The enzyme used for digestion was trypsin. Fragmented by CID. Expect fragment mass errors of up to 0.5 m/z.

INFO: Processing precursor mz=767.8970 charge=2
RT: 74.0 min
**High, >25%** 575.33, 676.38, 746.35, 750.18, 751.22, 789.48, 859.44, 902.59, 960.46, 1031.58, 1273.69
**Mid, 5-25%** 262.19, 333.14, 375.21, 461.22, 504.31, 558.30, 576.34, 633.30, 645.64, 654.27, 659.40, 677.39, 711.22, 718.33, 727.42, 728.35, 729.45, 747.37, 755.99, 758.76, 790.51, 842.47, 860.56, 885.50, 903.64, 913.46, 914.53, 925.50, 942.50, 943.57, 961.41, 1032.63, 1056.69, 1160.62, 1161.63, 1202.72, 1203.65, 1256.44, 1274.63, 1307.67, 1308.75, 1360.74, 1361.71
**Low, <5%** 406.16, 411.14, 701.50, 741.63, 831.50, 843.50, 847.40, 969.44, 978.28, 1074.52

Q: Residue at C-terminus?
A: That is arginine (R).

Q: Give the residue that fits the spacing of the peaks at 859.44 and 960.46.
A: Between the peaks lies a gap of 101.02, matching threonine (T), for which the residue mass is 101.05.

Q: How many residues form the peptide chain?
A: The peptide is 13 residues long.

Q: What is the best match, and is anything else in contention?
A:
1) NLFEEIITNQASR, 0.99

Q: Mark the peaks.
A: 262.19 [y2]; 333.14 [y3]; 375.21 [b3]; 461.22 [y4]; 504.31 [b4]; 558.30 [y5-NH3]; 575.33 [y5]; 576.34 [y5 13C]; 633.30 [b5]; 654.27 [y11^2]; 659.40 [y6-NH3]; 676.38 [y6]; 677.39 [y6 13C]; 718.33 [a6]; 728.35 [b6-H2O]; 729.45 [b6-NH3]; 746.35 [b6]; 747.37 [b6 13C]; 789.48 [y7]; 790.51 [y7 13C]; 831.50 [a7]; 842.47 [b7-NH3]; 843.50 [b7-NH3 13C]; 859.44 [b7]; 860.56 [b7 13C]; 885.50 [y8-NH3]; 902.59 [y8]; 903.64 [y8 13C]; 942.50 [b8-H2O]; 943.57 [b8-NH3]; 960.46 [b8]; 961.41 [b8 13C]; 1031.58 [y9]; 1032.63 [y9 13C]; 1056.69 [b9-H2O]; 1074.52 [b9]; 1160.62 [y10]; 1161.63 [y10 13C]; 1202.72 [b10]; 1203.65 [b10 13C]; 1273.69 [b11]; 1274.63 [b11 13C]; 1307.67 [y11]; 1308.75 [y11 13C]; 1360.74 [b12]; 1361.71 [b12 13C]